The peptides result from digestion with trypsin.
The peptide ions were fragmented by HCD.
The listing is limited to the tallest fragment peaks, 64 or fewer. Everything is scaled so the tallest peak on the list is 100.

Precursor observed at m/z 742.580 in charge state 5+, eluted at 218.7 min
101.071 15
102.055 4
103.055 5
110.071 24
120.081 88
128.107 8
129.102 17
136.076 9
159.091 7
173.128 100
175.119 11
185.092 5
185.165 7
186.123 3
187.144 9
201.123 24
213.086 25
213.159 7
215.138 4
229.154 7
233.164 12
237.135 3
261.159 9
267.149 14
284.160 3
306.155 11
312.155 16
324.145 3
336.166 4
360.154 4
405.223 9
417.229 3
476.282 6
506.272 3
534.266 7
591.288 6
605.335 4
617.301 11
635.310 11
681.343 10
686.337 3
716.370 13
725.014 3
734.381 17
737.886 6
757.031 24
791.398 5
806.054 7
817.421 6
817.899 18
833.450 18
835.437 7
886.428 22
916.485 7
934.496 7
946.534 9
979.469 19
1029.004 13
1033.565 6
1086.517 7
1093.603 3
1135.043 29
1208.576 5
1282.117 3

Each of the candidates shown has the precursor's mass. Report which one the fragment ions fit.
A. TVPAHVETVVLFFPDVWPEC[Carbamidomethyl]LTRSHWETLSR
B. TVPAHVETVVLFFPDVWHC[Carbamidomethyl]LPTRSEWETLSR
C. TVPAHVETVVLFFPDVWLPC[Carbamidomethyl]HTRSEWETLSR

Best fit: B

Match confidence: very strong, 99%
Annotated peaks:
102.055 immonium E
110.071 immonium H
120.081 immonium F
159.091 immonium W
173.128 a2+
175.119 y1+
185.092 PD-CO internal
185.165 VL-CO internal
187.144 TL-CO internal
201.123 b2+
213.086 PD internal
213.159 VL internal
215.138 TL internal
233.164 LF-CO internal
237.135 HV internal
261.159 LF internal
306.155 PAH internal
312.155 PDV internal
324.145 WH internal
360.154 FPD internal
405.223 VPAH internal
476.282 y4+
506.272 b5+
534.266 PAHVE internal
591.288 y14+++
605.335 b6+
635.310 PAHVET internal
681.343 y11++
686.337 y16+++
716.370 b7-H2O+
734.381 b7+
737.886 y12++
757.031 y18+++
791.398 y6+
806.054 y19+++
817.421 b8-H2O+
817.899 y13++
835.437 b8+
886.428 y14++
916.485 b9-H2O+
934.496 b9+
979.469 y15++
1029.004 y16++
1033.565 b10+
1086.517 y17++
1135.043 y18++
1208.576 y19++
1282.117 y20++